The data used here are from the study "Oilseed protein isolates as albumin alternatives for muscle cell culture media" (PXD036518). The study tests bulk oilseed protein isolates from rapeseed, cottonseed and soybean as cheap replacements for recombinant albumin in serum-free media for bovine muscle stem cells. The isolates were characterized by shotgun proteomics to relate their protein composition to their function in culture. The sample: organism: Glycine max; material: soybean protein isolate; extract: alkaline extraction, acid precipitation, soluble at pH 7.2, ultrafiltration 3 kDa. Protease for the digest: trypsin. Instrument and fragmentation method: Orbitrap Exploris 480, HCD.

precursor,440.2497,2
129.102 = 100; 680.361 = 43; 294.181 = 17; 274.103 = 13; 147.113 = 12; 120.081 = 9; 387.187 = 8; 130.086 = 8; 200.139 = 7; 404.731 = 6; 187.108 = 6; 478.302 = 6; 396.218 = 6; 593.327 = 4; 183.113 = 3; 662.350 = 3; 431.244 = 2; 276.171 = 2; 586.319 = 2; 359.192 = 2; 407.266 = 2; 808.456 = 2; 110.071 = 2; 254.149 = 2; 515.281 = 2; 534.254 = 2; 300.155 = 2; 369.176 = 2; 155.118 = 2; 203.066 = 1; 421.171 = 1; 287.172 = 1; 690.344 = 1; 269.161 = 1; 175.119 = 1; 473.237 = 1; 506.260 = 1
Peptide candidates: {"AKSDALFK": 0.99}
Mods: none
Elemental formula: C40H66N10O12
Calculated monoisotopic mass: 878.4862 Da
Matched intensity: 92%
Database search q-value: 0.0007
Taxon: Glycine max
Residues whose order the peaks leave open: none
Identified fragments:
- 147.113: y1
- 294.181: y2
- 407.266: y3
- 478.302: y4
- 593.327: y5
- 680.361: y6
- 808.456: y7
- 404.731: y7++
- 200.139: b2
- 287.172: b3
- 473.237: b5
- 586.319: b6
- 129.102: y1-H2O
- 130.086: y1-NH3
- 276.171: y2-H2O
- 662.350: y6-H2O
- 396.218: y7-NH3++
- 183.113: b2-NH3
- 269.161: b3-H2O
- 431.244: precursor-H2O++
- 203.066: int. SD
- 274.103: int. SDA
- 300.155: int. DAL
- 387.187: int. SDAL
- 120.081: immonium F